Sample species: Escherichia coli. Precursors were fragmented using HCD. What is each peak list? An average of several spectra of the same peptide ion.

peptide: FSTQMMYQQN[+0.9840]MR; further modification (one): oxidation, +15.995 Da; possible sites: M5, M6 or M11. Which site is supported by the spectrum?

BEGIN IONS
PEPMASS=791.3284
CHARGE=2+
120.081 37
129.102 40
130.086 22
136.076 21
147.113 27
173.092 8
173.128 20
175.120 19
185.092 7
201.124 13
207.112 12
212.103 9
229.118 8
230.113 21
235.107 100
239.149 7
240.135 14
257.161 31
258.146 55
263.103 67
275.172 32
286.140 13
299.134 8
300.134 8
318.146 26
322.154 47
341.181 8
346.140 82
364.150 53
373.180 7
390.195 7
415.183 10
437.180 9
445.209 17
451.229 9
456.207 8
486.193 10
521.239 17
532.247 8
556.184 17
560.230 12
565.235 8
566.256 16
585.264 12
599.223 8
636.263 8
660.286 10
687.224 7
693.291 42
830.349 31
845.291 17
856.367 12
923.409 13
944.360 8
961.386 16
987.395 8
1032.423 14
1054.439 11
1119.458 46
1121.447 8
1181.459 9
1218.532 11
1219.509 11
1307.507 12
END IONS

M11 bears the modification, and the peptide is FSTQMMYQQN[+0.9840]M[+15.9949]R. Putting the modification on M11 matches y2 at 322.154, y5 at 693.291 and y6 at 856.367; putting it on M6 does not. There is a fit between y2 at 322.154, y5 at 693.291 and y6 at 856.367 and M11, and none between y2 at 322.154, y5 at 693.291 and y6 at 856.367 and M5.

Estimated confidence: 99%
Assigned peaks: immonium F = 120.08, immonium Y = 136.08, y1 = 175.12, a2 = 207.11, b2 = 235.11, b3-H2O = 318.15, y2 = 322.15, y3-CH4SO = 373.18, y3 = 437.18, y4 = 565.24, y5 = 693.29, y6 = 856.37, y7-CH4SO = 923.41, y7 = 987.40, y8-CH4SO = 1054.44